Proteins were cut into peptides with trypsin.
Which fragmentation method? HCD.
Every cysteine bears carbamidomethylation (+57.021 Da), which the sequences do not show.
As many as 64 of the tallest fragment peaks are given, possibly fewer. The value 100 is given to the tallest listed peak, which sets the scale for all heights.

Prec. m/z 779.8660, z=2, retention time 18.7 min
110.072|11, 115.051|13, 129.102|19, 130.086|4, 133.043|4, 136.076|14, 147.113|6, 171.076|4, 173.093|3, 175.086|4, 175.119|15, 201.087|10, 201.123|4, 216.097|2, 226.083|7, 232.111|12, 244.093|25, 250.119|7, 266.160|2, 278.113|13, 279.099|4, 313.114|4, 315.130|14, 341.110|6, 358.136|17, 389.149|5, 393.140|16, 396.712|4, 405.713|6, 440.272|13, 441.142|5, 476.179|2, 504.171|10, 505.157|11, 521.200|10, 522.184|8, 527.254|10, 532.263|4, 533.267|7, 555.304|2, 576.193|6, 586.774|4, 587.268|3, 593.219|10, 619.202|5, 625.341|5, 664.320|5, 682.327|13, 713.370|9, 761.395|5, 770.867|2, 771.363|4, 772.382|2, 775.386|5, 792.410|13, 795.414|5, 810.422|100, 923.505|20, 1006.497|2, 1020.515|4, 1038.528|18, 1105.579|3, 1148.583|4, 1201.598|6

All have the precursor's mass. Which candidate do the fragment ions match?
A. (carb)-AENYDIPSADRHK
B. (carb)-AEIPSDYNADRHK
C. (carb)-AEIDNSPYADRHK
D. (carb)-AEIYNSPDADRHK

(carb)-AENYDIPSADRHK, choice A. In terms of matched b and y ions, the counts are 13 for A, 5 for B, 5 for C and 5 for D.

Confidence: confident
Explained peaks: 110.072 imm. H, 115.051 b1, 129.102 y1-H2O, 130.086 y1-NH3, 136.076 imm. Y, 147.113 y1, 216.097 a2, 226.083 b2-H2O, 244.093 b2, 250.119 NY-CO internal, 266.160 y2-H2O, 278.113 NY internal, 279.099 YD internal, 341.110 b3-NH3, 358.136 b3, 393.140 NYD internal, 396.712 y7-H2O++, 405.713 y7++, 440.272 y3, 504.171 b4-NH3, 521.200 b4, 522.184 ENYD internal, 527.254 PSADR internal, 555.304 y4, 619.202 b5-NH3, 664.320 PSADRH internal, 713.370 y6, 770.867 precursor-H2O++, 792.410 y7-H2O, 810.422 y7, 923.505 y8, 1020.515 y9-H2O, 1038.528 y9, 1201.598 y10